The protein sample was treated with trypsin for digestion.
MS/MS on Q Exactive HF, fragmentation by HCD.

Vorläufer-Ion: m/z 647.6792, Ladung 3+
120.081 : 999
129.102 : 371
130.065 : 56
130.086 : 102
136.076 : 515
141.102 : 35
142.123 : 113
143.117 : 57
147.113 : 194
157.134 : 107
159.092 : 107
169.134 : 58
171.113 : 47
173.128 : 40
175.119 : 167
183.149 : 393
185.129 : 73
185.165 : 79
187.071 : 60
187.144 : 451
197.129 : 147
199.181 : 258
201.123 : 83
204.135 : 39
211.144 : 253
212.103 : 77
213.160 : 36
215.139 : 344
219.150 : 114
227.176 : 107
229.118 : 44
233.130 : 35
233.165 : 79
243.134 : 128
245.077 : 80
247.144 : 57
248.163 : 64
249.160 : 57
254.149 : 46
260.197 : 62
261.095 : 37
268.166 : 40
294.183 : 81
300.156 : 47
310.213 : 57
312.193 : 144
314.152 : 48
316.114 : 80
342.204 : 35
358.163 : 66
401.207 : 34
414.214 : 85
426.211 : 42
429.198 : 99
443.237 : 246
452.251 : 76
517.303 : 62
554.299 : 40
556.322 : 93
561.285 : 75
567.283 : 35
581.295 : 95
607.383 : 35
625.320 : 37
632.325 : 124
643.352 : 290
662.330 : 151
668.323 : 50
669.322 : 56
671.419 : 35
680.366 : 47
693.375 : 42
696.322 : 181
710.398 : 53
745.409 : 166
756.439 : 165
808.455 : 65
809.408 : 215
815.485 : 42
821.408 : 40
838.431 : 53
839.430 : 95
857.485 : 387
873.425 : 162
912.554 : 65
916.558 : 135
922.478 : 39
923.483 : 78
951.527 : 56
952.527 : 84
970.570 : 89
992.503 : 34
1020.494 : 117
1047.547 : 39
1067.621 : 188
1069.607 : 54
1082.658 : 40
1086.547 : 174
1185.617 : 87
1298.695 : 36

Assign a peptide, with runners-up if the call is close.
#1 ITLADELVYDKLDGFTK - secure

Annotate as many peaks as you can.
F immonium 120.081; y1-H2O 129.102; y1-NH3 130.086; Y immonium 136.076; y1 147.113; a2 187.144; b2-H2O 197.129; b2 215.139; y2 248.163; int(LAD) 300.156; b3-H2O 310.213; int(ADE) 316.114; int(ELV) 342.204; int(DEL) 358.163; int(LADE) 429.198; y4 452.251; y5 567.283; b6-H2O 625.320; y6 680.366; y7 808.455; b15-H2O(2+) 838.431; y8 923.483; y9 1086.547; y10 1185.617; y11 1298.695